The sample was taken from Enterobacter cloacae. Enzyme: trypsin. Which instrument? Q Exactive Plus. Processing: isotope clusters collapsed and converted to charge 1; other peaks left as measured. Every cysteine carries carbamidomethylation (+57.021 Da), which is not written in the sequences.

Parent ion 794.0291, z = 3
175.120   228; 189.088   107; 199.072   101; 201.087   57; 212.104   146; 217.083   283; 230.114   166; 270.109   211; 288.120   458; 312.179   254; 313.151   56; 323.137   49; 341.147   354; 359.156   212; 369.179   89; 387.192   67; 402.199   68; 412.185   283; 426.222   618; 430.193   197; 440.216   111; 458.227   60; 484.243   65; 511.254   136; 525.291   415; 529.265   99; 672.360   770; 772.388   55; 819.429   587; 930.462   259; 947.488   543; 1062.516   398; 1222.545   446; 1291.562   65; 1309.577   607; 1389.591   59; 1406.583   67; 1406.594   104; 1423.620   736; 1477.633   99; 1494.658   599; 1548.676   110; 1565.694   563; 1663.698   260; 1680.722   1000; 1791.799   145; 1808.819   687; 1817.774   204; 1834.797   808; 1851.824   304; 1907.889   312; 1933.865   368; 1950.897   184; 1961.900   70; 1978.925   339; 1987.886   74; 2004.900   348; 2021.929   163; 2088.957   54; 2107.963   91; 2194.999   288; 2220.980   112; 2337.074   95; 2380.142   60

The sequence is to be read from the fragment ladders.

Precursor (3+) at m/z 794.0291: neutral mass 2379.065 Da.

y ladder (C-terminus first), start = water + proton (19.018):
y1 175.120: +156.102 = R
y2 312.179: +137.059 = H
y3 426.222: +114.043 = N
y4 525.291: +99.069 = V
y5 672.360: +147.069 = F
y6 819.429: +147.069 = F
y7 947.488: +128.059 = Q
y8 1062.516: +115.028 = D
y9 1222.545: +160.029 = C(+57.02)
y10 1309.577: +87.032 = S
y11 1423.620: +114.043 = N
y12 1494.658: +71.038 = A
y13 1565.694: +71.036 = A
y14 1680.722: +115.028 = D
y15 1851.824: +171.102 = K(+43.01)
y16 1950.897: +99.073 = V
y17 2021.929: +71.032 = A
Between the last y ion and the whole peptide (MH+): 358.14 = a gap of unknown composition

b ladder, starting at 1.007 for a proton, read from the N-terminus:
b 230.114: +229.107 = perhaps Q + T (order unknown)
b 359.156: +129.042 = E
b 430.193: +71.037 = A
b 529.265: +99.072 = V

That gives <229.107>EAVK(+43.01)DAANSCDQFFVNHR; these steps do not settle the rest.

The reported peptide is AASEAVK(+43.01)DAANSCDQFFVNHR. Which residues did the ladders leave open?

229.107 Da is AAS, whose residues add up to 229.106.
Whole peptide: calculated 2379.066 Da, measured 2379.065.

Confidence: 0.90
Annotation:
* 175.12 = y1
* 189.09 = internal-SE-28
* 199.07 = internal-SE-18
* 201.09 = internal-EA
* 212.10 = b3-18
* 217.08 = internal-SE
* 230.11 = b3
* 270.11 = internal-ASE-18
* 288.12 = internal-ASE
* 312.18 = y2
* 341.15 = b4-18
* 359.16 = b4
* 387.19 = internal-SEAV
* 402.20 = a5
* 412.19 = b5-18
* 426.22 = y3
* 430.19 = b5
* 511.25 = b6-18
* 525.29 = y4
* 529.27 = b6
* 672.36 = y5
* 819.43 = y6
* 930.46 = y7-17
* 947.49 = y7
* 1062.52 = y8
* 1222.55 = y9
* 1291.56 = y10-18
* 1309.58 = y10
* 1406.59 = y11-17
* 1423.62 = y11
* 1477.63 = y12-17
* 1494.66 = y12
* 1548.68 = y13-17
* 1565.69 = y13
* 1663.70 = y14-17
* 1680.72 = y14
* 1834.80 = y15-17
* 1851.82 = y15
* 1933.87 = y16-17
* 1950.90 = y16
* 2004.90 = y17-17
* 2021.93 = y17
* 2220.98 = y19-17